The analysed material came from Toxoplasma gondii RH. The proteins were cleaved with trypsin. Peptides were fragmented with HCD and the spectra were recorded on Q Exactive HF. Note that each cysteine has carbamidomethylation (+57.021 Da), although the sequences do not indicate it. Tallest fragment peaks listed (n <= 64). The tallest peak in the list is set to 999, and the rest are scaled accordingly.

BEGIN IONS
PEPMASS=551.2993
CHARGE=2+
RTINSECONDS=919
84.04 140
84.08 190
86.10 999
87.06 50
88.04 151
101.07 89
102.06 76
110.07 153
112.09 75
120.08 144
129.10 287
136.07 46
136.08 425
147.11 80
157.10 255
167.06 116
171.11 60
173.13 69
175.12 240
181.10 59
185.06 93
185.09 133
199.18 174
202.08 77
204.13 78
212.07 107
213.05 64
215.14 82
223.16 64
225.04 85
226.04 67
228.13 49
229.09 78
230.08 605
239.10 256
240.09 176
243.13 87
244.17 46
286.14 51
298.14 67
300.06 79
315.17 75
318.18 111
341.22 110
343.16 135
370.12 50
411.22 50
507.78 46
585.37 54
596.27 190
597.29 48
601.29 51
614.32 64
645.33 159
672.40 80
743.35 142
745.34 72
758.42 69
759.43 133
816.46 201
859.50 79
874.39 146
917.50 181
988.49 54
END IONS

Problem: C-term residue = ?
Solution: Residue: arginine (R).

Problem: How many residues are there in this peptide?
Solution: 11 residues.

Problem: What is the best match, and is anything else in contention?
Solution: SPTGSSSPLLR (confident)

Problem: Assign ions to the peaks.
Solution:
y(1)+: 175.12
y(5)+: 585.37
y(6)+: 672.40
y(7)+: 759.43
y(8)+: 816.46
y(9)+: 917.50
y(10)++: 507.78
b(2)+: 185.09
b(3)+: 286.14
b(4)+: 343.16
a(2)+: 157.10
a(4)+: 315.17
L/I immonium: 86.10
R-NH3 immonium: 112.09

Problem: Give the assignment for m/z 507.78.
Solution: The annotation at m/z 507.78 is y(10)++, which stands for the last 10 residues (PTGSSSPLLR), charge 2+.

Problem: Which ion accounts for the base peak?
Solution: For m/z 86.10, the assignment is L/I immonium: the immonium ion of leucine or isoleucine.

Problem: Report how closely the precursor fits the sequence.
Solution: From the calculated m/z, 551.2986, an error of +1.3 ppm follows.